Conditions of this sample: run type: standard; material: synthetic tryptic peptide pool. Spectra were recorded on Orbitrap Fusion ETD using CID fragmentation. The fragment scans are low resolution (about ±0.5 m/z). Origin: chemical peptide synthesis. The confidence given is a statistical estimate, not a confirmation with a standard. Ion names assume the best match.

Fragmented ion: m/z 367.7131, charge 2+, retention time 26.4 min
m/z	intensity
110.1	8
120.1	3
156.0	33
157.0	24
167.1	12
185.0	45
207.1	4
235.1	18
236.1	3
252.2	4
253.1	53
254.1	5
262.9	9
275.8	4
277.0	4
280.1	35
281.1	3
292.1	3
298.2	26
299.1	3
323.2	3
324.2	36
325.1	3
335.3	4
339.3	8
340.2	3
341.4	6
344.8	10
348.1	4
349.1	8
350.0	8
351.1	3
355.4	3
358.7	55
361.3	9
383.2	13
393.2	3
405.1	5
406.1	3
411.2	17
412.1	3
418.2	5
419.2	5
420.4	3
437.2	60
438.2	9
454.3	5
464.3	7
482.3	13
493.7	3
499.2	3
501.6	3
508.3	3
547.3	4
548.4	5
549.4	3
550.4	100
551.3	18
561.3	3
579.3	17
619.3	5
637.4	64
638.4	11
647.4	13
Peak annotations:
mz,ion
156.0,y1 +H
253.1,y2 +P
324.2,y3 +A
437.2,y4 +L
550.4,y5 +L
637.4,y6 +S
185.0,b2 +PS
298.2,b3 +L
411.2,b4 +L
482.3,b5 +A
579.3,b6 +P
235.1,y2-H2O
619.3,y6-H2O
167.1,b2-H2O
280.1,b3-H2O
393.2,b4-H2O
464.3,b5-H2O
561.3,b6-H2O
383.2,a4
454.3,a5
358.7,prec-H2O 2+
110.1,Imm-H
412.1,b4 iso1
438.2,y4 iso1
551.3,y5 iso1
638.4,y6 iso1
Match: PSLLAPH, more likely than not or PSLLAHP, less likely
The evidence is split between these peptides.
Neutral mass: 733.412 Da